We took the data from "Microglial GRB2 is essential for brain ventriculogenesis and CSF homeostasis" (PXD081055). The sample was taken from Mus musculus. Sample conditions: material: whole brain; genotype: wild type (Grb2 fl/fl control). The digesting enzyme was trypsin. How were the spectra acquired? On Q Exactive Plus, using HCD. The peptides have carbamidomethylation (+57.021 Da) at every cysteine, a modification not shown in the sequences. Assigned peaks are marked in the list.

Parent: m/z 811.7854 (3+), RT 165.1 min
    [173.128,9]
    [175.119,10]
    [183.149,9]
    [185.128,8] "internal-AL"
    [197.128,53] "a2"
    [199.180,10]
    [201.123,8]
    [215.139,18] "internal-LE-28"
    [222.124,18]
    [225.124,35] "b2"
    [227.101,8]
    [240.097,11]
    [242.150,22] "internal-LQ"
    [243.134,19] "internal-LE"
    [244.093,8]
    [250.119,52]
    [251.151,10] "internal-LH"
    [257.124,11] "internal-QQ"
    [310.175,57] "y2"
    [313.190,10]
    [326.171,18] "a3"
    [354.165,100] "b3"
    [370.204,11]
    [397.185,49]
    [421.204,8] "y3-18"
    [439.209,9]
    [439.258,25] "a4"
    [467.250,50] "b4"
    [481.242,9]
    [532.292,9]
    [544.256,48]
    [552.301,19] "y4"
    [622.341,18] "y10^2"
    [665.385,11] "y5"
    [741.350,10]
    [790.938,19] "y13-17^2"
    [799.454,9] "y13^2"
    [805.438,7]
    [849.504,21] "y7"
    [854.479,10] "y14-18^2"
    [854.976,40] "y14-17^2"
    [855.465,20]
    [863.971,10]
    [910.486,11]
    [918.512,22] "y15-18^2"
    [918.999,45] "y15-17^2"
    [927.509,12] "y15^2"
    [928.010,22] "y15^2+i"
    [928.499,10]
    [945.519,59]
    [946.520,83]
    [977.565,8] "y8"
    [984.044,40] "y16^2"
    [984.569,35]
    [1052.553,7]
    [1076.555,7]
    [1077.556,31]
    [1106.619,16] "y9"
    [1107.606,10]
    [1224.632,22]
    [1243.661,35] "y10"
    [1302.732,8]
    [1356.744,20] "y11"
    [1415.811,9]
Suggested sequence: [-17.0265]-QLEILQQQLLHEQALLLEYK
Chance of being right: 99%
Chemical formula: C112H181N27O33 | Precursor mass error: +1.2 ppm | Explained intensity: 56% | Bonds covered: 13 of 19 | From protein: non-specific serine/threonine protein kinase (Tnik, B2RY17) | Protein positions: 457-476 | Species: Mus musculus | Residues whose order the peaks leave open: Q1-L2, Q8-L9, A14-L15, L17-E18, Y19-K20